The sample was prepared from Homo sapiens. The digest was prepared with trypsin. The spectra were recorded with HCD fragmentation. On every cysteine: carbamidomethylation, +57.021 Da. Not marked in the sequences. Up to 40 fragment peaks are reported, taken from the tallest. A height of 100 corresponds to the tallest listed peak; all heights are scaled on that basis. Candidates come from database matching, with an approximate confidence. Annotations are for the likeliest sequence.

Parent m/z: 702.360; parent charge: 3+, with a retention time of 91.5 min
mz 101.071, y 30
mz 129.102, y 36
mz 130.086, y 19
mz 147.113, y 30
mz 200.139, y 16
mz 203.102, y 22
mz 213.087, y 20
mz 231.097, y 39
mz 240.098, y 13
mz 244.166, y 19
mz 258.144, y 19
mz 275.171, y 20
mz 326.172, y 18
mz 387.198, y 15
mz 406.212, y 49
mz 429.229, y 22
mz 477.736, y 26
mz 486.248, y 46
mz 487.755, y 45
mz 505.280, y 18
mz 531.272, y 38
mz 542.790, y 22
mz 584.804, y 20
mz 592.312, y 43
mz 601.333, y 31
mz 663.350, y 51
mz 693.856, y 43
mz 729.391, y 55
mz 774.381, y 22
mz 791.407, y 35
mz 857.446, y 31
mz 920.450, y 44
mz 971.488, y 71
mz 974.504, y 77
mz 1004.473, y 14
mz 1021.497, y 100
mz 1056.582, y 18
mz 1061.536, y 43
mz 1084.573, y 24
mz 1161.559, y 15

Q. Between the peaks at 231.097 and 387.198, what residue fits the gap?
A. The residue matching the gap of 156.101 is arginine (R), residue mass 156.101.

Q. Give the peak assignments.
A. y1 = 147.113 | y2 = 275.171 | y3 = 406.212 | y4 = 505.280 | y5 = 592.312 | y6 = 663.350 | y7 = 791.407 | y8 = 920.450 | y9 = 1021.497 | b2 = 231.097 | b3 = 387.198 | b5 = 601.333 | b6 = 729.391 | b7 = 857.446 | b7²⁺ = 429.229 | b8 = 971.488 | b8²⁺ = 486.248 | b9 = 1084.573 | b9²⁺ = 542.790 | y1-H2O = 129.102 | y1-NH3 = 130.086 | y2-NH3 = 258.144 | y7-NH3 = 774.381 | y9-NH3 = 1004.473 | b2-H2O = 213.087 | b8-NH3²⁺ = 477.736 | b10-NH3²⁺ = 584.804 | a2 = 203.102 | a9 = 1056.582 | imm. Q = 101.071

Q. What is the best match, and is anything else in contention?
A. TERTIQQNITEQASVMQK, 99%